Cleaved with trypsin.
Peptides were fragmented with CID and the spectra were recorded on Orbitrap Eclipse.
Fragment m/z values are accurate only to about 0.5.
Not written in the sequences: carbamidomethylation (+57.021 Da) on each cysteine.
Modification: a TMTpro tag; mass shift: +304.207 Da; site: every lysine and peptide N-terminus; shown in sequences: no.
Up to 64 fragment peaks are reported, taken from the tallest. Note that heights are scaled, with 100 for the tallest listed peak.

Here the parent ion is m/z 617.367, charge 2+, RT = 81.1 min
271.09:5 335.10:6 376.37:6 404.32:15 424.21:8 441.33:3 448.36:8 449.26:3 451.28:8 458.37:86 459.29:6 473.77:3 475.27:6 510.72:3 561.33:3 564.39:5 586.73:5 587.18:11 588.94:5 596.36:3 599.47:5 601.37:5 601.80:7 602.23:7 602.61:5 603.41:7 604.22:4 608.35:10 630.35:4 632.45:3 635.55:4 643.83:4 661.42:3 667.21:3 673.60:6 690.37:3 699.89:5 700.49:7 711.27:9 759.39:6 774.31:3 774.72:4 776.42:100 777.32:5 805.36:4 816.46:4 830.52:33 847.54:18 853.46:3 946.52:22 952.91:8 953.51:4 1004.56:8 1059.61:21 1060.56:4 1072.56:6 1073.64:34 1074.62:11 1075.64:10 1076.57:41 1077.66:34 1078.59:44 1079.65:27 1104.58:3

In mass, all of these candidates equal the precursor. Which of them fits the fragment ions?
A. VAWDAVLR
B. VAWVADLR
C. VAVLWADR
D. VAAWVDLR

Answer: A

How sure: 99%
Peak annotations: 376.37 is a1 | 404.32 is b1 | 441.33 is y4-17 | 458.37 is y4 | 459.29 is y4 isotope | 475.27 is b2 | 608.35 is precursor-18^2+ | 661.42 is b3 | 776.42 is b4 | 777.32 is b4 isotope | 830.52 is y7 | 847.54 is b5 | 946.52 is b6 | 1059.61 is b7 | 1060.56 is b7 isotope